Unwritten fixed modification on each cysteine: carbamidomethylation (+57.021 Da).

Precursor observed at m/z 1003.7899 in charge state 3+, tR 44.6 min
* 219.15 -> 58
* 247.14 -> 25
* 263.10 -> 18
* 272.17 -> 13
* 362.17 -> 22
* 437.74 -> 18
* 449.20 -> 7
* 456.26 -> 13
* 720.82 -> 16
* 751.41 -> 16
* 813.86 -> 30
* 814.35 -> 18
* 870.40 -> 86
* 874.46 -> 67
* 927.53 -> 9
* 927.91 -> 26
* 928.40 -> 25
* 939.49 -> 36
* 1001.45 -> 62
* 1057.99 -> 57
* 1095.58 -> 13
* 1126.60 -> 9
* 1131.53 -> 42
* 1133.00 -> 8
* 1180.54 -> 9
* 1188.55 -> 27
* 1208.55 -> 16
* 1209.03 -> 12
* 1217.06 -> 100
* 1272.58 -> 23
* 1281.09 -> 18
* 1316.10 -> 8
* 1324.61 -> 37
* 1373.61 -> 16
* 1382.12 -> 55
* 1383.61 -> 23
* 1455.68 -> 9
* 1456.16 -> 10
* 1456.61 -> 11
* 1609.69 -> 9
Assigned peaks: 272.17 = y2 +PR | 874.46 = y7 | 437.74 = y7++ | 720.82 = y12++ | 813.86 = y14++ +GE | 870.40 = y15++ +I | 927.91 = y16++ +D | 1001.45 = y17++ +F | 1057.99 = y18++ +L | 1131.53 = y19++ +F | 1188.55 = y20++ +N | 1217.06 = y21++ +G | 1281.09 = y22++ +Q | 1382.12 = y24++ +DS | 247.14 = b2 +VF | 362.17 = b3 +D | 449.20 = b4 +S | 1609.69 = y14-NH3 | 1208.55 = y21-NH3++ | 1272.58 = y22-NH3++ | 219.15 = a2 | 263.10 = int. FD
What it could be:
#1 VFDSQGNFLFDIGESGFCDGQFNRPR | 99%
Mods: only the fixed ones
Chemical formula: C133H189N37O42S
Calculated mass: 3008.3512 Da
Precursor mass error: -1.1 ppm
Neutral mass: 3008.348 Da

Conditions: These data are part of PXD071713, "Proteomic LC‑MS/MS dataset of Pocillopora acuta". Source organism: Pocillopora acuta. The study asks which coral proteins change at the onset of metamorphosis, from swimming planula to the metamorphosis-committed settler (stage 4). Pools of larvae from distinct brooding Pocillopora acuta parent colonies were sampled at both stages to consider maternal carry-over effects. Sample conditions: material: whole larvae (pool of 10); time: stage 4 settler. Protease used: trypsin. Tandem mass spectra were obtained on Q Exactive HF by means of HCD fragmentation.